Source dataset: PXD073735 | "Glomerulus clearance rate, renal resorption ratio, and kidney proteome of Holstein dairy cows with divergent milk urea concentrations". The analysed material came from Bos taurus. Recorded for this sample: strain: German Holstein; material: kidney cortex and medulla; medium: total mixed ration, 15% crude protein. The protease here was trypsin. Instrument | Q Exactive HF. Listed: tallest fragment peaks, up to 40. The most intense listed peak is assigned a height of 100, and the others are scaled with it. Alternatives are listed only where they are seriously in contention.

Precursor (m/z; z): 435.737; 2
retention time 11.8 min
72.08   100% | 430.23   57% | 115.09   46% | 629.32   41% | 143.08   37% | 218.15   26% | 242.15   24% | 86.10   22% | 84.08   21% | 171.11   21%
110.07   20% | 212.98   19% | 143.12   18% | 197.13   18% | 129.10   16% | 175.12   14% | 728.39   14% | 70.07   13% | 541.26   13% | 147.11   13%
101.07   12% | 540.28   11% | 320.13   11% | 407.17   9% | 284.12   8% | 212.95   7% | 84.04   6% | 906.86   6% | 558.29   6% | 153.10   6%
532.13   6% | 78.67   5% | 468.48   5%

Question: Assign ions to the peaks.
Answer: 147.11: y1, 218.15: y2, 430.23: y4, 558.29: y5, 629.32: y6, 728.39: y7, 143.08: b2, 242.15: b3, 129.10: y1-H2O, 540.28: y5-H2O, 541.26: y5-NH3, 115.09: a2, 143.12: internal AV-CO, 171.11: internal AV, 284.12: internal PDA, 70.07: imm(P), 72.08: imm(V), 84.04: imm(Q-NH3), 84.08: imm(K-NH3), 101.07: imm(Q)

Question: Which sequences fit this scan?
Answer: {"AAVAQPDAK": "almost certain"}